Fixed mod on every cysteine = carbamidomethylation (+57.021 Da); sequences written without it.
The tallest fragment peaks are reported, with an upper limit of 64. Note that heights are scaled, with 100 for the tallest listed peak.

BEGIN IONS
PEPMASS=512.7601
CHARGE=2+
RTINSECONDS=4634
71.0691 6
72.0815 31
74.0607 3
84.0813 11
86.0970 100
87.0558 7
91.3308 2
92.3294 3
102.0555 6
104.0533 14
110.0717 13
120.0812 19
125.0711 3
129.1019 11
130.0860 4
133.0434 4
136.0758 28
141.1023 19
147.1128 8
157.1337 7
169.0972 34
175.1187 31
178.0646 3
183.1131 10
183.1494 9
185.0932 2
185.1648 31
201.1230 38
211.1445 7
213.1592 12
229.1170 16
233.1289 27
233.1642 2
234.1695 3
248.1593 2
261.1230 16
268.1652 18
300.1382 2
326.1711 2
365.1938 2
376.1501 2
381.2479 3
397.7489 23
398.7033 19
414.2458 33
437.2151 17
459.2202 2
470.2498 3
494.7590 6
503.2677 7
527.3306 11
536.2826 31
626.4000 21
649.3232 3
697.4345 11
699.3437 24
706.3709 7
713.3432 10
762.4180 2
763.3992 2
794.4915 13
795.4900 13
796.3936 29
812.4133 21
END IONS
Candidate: IDPYVFDR, probability 99%
Formula: C48H69N11O14
Calculated monoisotopic mass: 1023.5025 Da
Bonds covered: 5 of 7
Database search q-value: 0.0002
Source protein: Cytosolic phospholipase A2 (Pla2g4a, P47713)
Assigned peaks:
y1 +R 175.1187
y3 +FD 437.2151
y4 +V 536.2826
y5 +Y 699.3437
y6 +P 796.3936
y6 2+ 398.7033
b2 +ID 229.1170
b3 +P 326.1711
a2 201.1230
internal-PY-CO 233.1289
internal-PY 261.1230
internal-DPY 376.1501
V immonium 72.0815
L/I immonium 86.0970
F immonium 120.0812
Y immonium 136.0758

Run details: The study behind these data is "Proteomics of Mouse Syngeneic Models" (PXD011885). In terms of species, the sample is from Mus musculus. Ten commonly used mouse syngeneic tumor models were characterised by proteomics, alongside genomics and transcriptomics, to compare them with human tumors for immuno-oncology model selection. Cells grown in vitro and tumors grown in immunocompetent strain-matched mice were split into membrane-enriched and soluble fractions. These runs are membrane fractions, one per model. Sample details: strain: 4T1; tumor type: breast cancer; extract: membrane-enriched fraction. The proteins were cleaved with trypsin. The measurements used Q Exactive as the mass spectrometer and HCD for fragmentation.